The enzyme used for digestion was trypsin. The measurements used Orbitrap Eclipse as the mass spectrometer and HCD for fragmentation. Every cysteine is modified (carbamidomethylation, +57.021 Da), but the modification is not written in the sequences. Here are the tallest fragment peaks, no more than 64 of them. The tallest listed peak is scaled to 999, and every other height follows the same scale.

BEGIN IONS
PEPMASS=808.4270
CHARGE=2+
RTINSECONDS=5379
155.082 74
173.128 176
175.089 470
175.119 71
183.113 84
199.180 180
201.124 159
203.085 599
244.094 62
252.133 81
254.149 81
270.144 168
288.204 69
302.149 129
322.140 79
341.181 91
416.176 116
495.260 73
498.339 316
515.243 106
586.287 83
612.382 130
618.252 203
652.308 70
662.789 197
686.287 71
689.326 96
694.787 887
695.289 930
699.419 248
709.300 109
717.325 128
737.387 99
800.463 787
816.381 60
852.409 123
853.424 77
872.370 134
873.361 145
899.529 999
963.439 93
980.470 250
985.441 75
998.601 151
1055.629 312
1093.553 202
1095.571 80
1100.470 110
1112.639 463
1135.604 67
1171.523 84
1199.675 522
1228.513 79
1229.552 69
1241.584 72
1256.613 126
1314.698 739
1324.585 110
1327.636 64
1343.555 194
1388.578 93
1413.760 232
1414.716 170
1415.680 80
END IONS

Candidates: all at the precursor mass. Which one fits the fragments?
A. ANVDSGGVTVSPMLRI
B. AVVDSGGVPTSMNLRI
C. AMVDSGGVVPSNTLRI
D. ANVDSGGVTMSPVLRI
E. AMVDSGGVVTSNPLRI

The answer is E.

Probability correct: 99%
Annotated peaks: 899.53 -> y8; 800.46 -> y7; 1314.70 -> y13; 203.09 -> b2; 1199.68 -> y12; 175.09 -> a2; 1112.64 -> y11; 498.34 -> y4; 1055.63 -> y10; 699.42 -> y6; 1413.76 -> y14; 618.25 -> b7; 998.60 -> y9; 612.38 -> y5; 302.15 -> b3; 717.33 -> b8; 689.33 -> a8; 288.20 -> y2; 816.38 -> b9
Probable second peptide in the scan: VTSAYLQDIENAYK [z=2] - 201.12 -> b2; 852.41 -> y7; 980.47 -> y8; 1093.55 -> y9; 1256.61 -> y10